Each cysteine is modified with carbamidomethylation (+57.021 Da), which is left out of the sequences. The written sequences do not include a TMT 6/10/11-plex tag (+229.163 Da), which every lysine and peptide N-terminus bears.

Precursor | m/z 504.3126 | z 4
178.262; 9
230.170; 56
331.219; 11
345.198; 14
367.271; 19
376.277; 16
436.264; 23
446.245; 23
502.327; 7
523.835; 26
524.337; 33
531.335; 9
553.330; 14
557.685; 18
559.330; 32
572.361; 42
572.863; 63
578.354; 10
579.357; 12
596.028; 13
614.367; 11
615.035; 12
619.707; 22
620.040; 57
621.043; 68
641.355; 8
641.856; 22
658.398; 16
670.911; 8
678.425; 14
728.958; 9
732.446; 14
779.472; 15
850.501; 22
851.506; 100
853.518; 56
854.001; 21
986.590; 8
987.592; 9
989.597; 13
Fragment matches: {"whole tag": 230.170, "b1": 345.198, "y2^2": 367.271, "y1": 376.277, "b6^2": 436.264, "b2": 446.245, "y5^2": 523.835, "y5^2 13C": 524.337, "a3": 531.335, "b3": 559.330, "y6^2": 572.361, "b10^2": 641.355, "b4": 658.398, "b6-H2O": 853.518}
Interpretation: DTIVGRPPTDKK
Match confidence: confident
Formula: C81[13C]12H159N20[15N]3O25
Calculated monoisotopic mass: 2013.2191 Da
Error: +1.1 ppm
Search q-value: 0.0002
Protein: Atlastin GTPase 3 (Atl3, A0A8C2QK54)
Location: 527-538
Precursor neutral mass: 2013.221 Da
Order not fixed by the main ion series: G5-R6, P8-D10

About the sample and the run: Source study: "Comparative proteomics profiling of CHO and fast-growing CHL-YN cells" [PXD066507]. The sample was obtained from Cricetulus griseus. Sample conditions: tmt channels: CHO-K1-IgG cells, CHL-YN-IgG cells, lung tissue (triplicates); fraction: 12. Enzyme used for proteolysis: trypsin. MS2 spectra: HCD, acquired on Orbitrap Fusion Lumos.